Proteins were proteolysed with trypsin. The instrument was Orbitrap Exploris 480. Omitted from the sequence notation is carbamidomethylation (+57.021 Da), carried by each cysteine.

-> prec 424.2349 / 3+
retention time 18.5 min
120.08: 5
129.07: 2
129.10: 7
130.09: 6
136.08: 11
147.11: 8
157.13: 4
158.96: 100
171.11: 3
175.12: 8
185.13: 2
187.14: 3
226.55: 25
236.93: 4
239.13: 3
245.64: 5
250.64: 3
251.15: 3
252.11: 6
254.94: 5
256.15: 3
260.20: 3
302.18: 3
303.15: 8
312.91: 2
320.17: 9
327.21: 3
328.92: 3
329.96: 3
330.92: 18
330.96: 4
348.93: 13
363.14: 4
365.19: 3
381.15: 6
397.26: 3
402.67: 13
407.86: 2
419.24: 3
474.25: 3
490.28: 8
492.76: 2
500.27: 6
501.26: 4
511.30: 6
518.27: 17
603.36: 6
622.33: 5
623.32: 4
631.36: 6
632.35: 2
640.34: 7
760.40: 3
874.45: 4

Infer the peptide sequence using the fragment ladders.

The precursor at m/z 424.2349 with charge 3+ has a neutral mass of 1269.683 Da.

The y ions, taken from the C-terminus, build up from water plus a proton (19.018):
y1 147.11: +128.09 = K
y2 260.20: +113.09 = L/I
y3 397.26: +137.06 = H
y4 511.30: +114.04 = N
y5 640.34: +129.04 = E
Subtracting the last y ion from MH+: 630.35 = unidentified residues

b fragments, read from the N-terminus, starting with one proton (1.007):
b2 320.17: +319.16 = possibly R + Y (order not shown)
b4 518.27: +198.10 = possibly P + T (order not shown)
b5 631.36: +113.09 = L/I
b6 760.40: +129.04 = E
b7 874.45: +114.05 = N
Last b ion to whole peptide (MH+, less water): 378.23 = unidentified residues

Sequence with mass gaps: {319.16}{198.10}LENHLK. Read L as L or I.

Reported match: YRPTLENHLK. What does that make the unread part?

The gap of 319.16 is YR, calculated 319.164.
The gap of 198.10 is PT, calculated 198.100.
The whole peptide comes to 1269.683 Da, against 1269.683 measured.

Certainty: 99%
Annotated peaks: 129.10 -> y1-H2O, 130.09 -> y1-NH3, 136.08 -> imm(Y), 147.11 -> y1, 250.64 -> b4-H2O(2+), 256.15 -> y4(2+), 260.20 -> y2, 303.15 -> b2-NH3, 320.17 -> b2, 363.14 -> int. ENH-H2O, 365.19 -> int. NHL, 381.15 -> int. ENH, 397.26 -> y3, 490.28 -> a4, 500.27 -> b4-H2O, 511.30 -> y4, 518.27 -> b4, 603.36 -> a5, 622.33 -> y5-H2O, 623.32 -> y5-NH3, 631.36 -> b5, 640.34 -> y5, 760.40 -> b6, 874.45 -> b7